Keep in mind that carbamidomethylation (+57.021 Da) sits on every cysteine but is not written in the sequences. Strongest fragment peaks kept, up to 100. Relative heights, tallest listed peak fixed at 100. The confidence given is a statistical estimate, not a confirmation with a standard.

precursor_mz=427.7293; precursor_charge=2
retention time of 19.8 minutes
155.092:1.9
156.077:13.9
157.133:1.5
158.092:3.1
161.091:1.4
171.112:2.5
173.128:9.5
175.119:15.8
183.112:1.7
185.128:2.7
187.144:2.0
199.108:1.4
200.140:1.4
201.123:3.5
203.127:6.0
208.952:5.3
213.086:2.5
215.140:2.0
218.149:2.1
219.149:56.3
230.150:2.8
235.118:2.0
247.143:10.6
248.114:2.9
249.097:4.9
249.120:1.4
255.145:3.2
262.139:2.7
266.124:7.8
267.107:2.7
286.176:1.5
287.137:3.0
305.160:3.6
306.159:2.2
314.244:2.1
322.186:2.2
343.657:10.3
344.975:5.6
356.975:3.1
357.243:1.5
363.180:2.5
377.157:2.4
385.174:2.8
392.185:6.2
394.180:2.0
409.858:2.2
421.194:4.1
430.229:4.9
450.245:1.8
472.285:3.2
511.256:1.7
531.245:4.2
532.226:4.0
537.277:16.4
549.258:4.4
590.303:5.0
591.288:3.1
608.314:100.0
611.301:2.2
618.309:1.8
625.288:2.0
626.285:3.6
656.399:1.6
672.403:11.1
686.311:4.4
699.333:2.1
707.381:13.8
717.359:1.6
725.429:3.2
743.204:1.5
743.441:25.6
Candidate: FVASQFR
Confidence: 99%
Formula: C40H59N11O10 | Calculated mass: 853.4446 Da | Precursor mass error: -0.7 ppm | Bond coverage: 6 of 6 | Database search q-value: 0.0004 | Observed mass: 853.444 Da | Order not shown by the fragments: none
Fragment ions: y1-17 158.092; internal VA 171.112; y1 175.119; a2 219.149; b2 247.143; internal ASQ 287.137; y2-17 305.160; y2 322.186; y3 450.245; y4 537.277; y5-18 590.303; y5-17 591.288; y5 608.314; y6 707.381

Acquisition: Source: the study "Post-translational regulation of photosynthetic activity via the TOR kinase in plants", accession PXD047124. Biological source: Nicotiana benthamiana. Experimental condition: material: leaf; treatment: biotin labelling; time: 30 min; extract: streptavidin enrichment of biotinylated proteins. Proteolytic enzyme: trypsin. These are HCD spectra acquired on Q Exactive.